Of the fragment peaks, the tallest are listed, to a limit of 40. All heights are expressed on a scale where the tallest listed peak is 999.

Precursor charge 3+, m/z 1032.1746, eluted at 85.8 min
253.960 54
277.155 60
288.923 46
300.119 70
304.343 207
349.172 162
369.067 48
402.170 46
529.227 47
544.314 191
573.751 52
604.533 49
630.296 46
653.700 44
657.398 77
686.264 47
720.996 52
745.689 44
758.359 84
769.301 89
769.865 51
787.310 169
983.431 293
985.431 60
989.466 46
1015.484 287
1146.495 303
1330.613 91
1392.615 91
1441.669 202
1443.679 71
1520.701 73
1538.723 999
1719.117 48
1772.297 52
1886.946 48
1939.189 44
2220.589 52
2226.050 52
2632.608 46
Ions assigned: 349.17 y_3+ +SDK | 1015.48 y_9+ | 1441.67 y_14+ | 1538.72 y_15+ +P | 769.87 y_15++ | 300.12 b_3+ +SPD | 686.26 b_7+ | 787.31 b_8+ +T | 983.43 b_10+ +PV | 1146.50 b_11+ +Y | 1330.61 b_13+ +LA | 1520.70 y_15-H2O+ | 769.30 b_8-H2O+ | 277.16 YL internal | 544.31 PVYLA internal | 657.40 PVYLAL internal
Suggested sequence: SPDEGAETPVYLALLPPNAGSPHGEFVSDK
Estimated probability: 0.85
Other candidates: PSDEGAETPVYLALLPPNAGSPHGEFVSDK (0.05)
The order of two neighbouring residues is in doubt.
Molecular formula: C138H208N34O47 | Theoretical neutral mass: 3093.4931 Da | Error: +2.9 ppm | Cleavages seen: 10 of 29 | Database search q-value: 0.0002 | Measured neutral mass: 3093.502 Da

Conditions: Peptides were generated by digestion with trypsin. Run on Q Exactive.